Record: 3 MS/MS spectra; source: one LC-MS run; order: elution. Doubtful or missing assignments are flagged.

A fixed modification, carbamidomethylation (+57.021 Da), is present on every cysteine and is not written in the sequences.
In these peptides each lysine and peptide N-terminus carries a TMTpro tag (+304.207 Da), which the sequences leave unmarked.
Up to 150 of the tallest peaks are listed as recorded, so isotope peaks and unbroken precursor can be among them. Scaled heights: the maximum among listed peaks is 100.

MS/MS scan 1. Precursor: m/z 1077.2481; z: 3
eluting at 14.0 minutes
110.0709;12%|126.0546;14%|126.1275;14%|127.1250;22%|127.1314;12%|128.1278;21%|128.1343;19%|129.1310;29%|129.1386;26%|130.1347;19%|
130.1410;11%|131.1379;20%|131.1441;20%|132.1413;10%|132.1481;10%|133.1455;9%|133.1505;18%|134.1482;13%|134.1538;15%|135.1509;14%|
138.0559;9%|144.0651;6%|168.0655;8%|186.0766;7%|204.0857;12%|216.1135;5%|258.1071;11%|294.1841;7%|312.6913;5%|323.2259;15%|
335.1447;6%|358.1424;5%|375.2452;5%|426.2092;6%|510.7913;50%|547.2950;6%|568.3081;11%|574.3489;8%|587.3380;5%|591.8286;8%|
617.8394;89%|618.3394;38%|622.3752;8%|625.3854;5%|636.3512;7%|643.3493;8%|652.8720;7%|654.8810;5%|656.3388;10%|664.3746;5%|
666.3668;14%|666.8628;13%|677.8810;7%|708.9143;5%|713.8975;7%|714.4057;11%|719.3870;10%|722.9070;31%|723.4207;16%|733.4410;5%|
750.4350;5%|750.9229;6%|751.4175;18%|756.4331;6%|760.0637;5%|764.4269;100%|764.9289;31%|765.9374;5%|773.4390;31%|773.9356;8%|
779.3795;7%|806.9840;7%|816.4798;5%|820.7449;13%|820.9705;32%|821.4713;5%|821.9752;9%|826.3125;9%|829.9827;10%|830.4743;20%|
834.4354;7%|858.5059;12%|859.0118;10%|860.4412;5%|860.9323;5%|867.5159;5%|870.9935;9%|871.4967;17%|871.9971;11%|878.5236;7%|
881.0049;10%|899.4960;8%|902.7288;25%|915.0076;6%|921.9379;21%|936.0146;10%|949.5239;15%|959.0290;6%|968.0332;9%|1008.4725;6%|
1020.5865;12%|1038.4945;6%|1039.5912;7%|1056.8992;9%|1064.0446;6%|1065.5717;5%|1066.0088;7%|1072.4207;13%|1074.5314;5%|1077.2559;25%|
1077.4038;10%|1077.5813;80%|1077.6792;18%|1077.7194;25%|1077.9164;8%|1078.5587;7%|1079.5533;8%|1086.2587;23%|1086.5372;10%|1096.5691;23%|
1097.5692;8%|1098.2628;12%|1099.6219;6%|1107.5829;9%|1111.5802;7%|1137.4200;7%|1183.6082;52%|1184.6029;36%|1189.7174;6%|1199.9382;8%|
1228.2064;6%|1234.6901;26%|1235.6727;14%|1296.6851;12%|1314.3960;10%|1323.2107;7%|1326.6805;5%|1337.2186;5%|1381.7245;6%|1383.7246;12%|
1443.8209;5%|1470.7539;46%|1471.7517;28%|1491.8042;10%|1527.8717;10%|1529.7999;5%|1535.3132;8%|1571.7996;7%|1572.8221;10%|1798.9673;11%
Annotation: 643.3493 -> y6, 756.4331 -> y7, 1096.5691 -> y11, 1183.6082 -> y12, 1296.6851 -> y13, 1383.7246 -> y14, 1470.7539 -> y15, 1571.7996 -> y16, 1381.7245 -> y27(2+), 312.6913 -> b2(2+), 1020.5865 -> b6, 510.7913 -> b6(2+), 1234.6901 -> b8, 617.8394 -> b8(2+), 666.3668 -> b9(2+), 722.9070 -> b10(2+), 773.4390 -> b11(2+), 829.9827 -> b12(2+), 426.2092 -> y4-17, 1079.5533 -> y11-17, 834.4354 -> y17-17(2+), 713.8975 -> b10-18(2+), 714.4057 -> b10-17(2+), 764.4269 -> b11-18(2+), 820.9705 -> b12-18(2+), 871.4967 -> b13-18(2+), 915.0076 -> b14-18(2+), 959.0290 -> b15-17(2+), 1077.2559 -> precursor(3+), 126.1275 -> reporter ion, 127.1250 -> reporter ion, 127.1314 -> reporter ion, 128.1278 -> reporter ion, 128.1343 -> reporter ion, 129.1310 -> reporter ion, 129.1386 -> reporter ion, 130.1347 -> reporter ion, 130.1410 -> reporter ion, 131.1379 -> reporter ion, 131.1441 -> reporter ion, 132.1413 -> reporter ion, 132.1481 -> reporter ion, 133.1455 -> reporter ion, 133.1505 -> reporter ion, 134.1482 -> reporter ion, 134.1538 -> reporter ion, 135.1509 -> reporter ion, 618.3394 -> b8(2+)+i, 666.8628 -> b9(2+)+i, 764.9289 -> b11-18(2+)+i, 773.9356 -> b11(2+)+i, 821.4713 -> b12-18(2+)+i, 821.9752 -> b12-18(2+)+2i, 871.9971 -> b13-18(2+)+i, 1077.5813 -> precursor(3+)+i, 1077.9164 -> precursor(3+)+2i, 1097.5692 -> y11+i, 1184.6029 -> y12+i, 1471.7517 -> y15+i
Matches:
  YRIPADVDPLTITSSLSS[Dehydrated]DGVLTVNGPR | 0.50
  YRIPADVDPLTITSSLSSD[Dehydrated]GVLTVNGPR | 0.35
Taxon: Homo sapiens

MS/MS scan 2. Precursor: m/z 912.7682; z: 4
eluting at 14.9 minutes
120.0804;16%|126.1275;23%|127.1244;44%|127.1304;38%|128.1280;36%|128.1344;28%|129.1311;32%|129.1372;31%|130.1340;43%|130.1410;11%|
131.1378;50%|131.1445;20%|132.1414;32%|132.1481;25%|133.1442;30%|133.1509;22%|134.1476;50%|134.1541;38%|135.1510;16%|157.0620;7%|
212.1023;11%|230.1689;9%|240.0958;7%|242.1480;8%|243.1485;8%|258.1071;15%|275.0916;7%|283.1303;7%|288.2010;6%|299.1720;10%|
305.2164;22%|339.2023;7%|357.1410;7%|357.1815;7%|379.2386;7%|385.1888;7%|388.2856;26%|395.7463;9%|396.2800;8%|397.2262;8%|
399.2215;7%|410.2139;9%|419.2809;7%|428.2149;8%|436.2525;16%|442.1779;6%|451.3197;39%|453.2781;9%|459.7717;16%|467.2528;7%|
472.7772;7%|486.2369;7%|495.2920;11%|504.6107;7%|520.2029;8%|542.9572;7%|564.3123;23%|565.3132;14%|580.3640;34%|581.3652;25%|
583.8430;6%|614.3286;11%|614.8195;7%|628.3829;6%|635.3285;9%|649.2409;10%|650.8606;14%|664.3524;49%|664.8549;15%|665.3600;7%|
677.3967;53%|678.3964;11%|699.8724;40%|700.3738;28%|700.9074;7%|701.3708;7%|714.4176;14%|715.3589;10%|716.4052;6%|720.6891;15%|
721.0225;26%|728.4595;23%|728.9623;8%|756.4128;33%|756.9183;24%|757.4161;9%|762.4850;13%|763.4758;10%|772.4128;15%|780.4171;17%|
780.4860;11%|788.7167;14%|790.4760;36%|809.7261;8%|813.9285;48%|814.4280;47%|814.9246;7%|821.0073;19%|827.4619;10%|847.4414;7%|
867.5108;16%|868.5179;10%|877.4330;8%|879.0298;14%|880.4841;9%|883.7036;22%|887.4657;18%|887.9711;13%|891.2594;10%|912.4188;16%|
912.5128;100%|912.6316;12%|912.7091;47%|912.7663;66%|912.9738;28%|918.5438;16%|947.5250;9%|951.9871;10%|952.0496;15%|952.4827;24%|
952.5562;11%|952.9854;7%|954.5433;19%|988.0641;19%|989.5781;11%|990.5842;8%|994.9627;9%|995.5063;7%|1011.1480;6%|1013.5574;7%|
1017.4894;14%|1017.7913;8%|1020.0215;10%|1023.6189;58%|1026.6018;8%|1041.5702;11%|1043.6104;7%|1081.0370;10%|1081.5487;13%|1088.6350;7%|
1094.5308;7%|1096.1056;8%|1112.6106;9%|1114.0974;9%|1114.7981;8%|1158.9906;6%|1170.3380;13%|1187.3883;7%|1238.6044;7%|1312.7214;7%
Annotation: 288.2010 -> y2, 714.4176 -> y6, 1023.6189 -> y9, 728.4595 -> y10(2+), 821.0073 -> y12(2+), 952.0496 -> y14(2+), 436.2525 -> b1, 564.3123 -> b2, 677.3967 -> b3, 790.4760 -> b4, 918.5438 -> b5, 989.5781 -> b6, 1088.6350 -> b7, 1312.7214 -> b18(2+), 762.4850 -> a4, 912.5128 -> precursor(4+), 299.1720 -> QAV internal, 428.2149 -> NELA internal, 120.0804 -> imm. F, 305.2164 -> tag ion, 126.1275 -> reporter ion, 127.1244 -> reporter ion, 127.1304 -> reporter ion, 128.1280 -> reporter ion, 128.1344 -> reporter ion, 129.1311 -> reporter ion, 129.1372 -> reporter ion, 130.1340 -> reporter ion, 130.1410 -> reporter ion, 131.1378 -> reporter ion, 131.1445 -> reporter ion, 132.1414 -> reporter ion, 132.1481 -> reporter ion, 133.1442 -> reporter ion, 133.1509 -> reporter ion, 134.1476 -> reporter ion, 134.1541 -> reporter ion, 135.1510 -> reporter ion, 565.3132 -> b2+i, 678.3964 -> b3+i, 728.9623 -> y10(2+)+i, 912.7663 -> precursor(4+)+i, 952.5562 -> y14(2+)+i, 990.5842 -> b6+i
Matches:
  MQILQAVQTNELAFDNAKPVISPLELR as its M+1 isotope | 0.90
Modifications: only the fixed ones
Monoisotopic mass: 3646.0413 Da
Explained intensity: 45%
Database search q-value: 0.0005
Taxon: Homo sapiens

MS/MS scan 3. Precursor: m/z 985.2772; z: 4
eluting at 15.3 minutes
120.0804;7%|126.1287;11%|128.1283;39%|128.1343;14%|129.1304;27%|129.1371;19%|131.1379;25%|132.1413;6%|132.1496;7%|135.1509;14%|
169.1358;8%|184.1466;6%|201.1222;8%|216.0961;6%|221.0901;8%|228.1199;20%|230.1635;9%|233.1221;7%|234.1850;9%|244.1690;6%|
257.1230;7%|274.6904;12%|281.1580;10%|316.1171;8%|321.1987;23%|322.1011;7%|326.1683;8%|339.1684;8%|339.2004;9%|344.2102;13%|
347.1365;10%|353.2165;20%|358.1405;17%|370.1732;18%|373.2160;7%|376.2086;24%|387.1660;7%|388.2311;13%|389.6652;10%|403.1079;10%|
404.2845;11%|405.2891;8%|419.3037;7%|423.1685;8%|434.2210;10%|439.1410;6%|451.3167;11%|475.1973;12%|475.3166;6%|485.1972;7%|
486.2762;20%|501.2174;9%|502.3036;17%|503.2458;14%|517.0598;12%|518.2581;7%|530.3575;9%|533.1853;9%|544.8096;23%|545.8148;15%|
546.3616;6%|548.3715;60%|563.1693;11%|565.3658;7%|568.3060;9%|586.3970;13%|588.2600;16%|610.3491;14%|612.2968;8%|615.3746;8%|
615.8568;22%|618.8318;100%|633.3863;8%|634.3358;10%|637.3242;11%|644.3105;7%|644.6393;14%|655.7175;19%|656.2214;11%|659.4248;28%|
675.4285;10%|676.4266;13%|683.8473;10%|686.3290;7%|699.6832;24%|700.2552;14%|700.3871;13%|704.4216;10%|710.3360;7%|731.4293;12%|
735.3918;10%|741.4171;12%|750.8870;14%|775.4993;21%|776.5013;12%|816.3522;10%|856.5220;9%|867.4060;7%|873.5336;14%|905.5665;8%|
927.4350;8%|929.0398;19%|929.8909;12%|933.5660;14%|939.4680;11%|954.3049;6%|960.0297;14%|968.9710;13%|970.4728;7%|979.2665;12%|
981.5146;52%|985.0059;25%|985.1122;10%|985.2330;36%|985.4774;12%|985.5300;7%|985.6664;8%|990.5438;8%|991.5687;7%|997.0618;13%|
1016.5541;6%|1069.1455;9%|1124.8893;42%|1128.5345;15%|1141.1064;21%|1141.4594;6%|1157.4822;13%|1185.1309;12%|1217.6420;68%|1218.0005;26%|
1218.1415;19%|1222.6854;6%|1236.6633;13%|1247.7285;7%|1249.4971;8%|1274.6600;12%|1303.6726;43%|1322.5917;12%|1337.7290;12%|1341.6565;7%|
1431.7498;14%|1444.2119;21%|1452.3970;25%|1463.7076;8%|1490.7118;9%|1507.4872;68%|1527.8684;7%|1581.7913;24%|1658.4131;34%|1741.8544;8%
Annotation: 451.3167 -> y1, 548.3715 -> y2, 274.6904 -> y2(2+), 676.4266 -> y3, 775.4993 -> y4, 1247.7285 -> y8, 404.2845 -> b1, 475.3166 -> b2, 546.3616 -> b3, 633.3863 -> b4, 704.4216 -> b5, 991.5687 -> b8, 1236.6633 -> b10, 530.3575 -> y2-18, 615.8568 -> y8-17(2+), 615.3746 -> b4-18, 120.0804 -> imm. F, 126.1287 -> reporter ion, 128.1283 -> reporter ion, 128.1343 -> reporter ion, 129.1304 -> reporter ion, 129.1371 -> reporter ion, 131.1379 -> reporter ion, 132.1413 -> reporter ion, 132.1496 -> reporter ion, 135.1509 -> reporter ion, 776.5013 -> y4+i
Matches:
  VAASASLSNMVLAPLQSMQQNQDPEVFVQPK as its M+2 isotope | 0.85
Modifications: only the fixed ones
Monoisotopic mass: 3935.0782 Da
Explained intensity: 18%
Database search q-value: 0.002
Taxon: Homo sapiens

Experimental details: Sample origin: Homo sapiens. Experimental condition: run type: fraction series; material: spinal cord tissue; extract: high-pH reversed-phase peptide fraction; fraction: 24. Proteolysis: trypsin. Recorded with HCD fragmentation (instrument: Orbitrap Astral).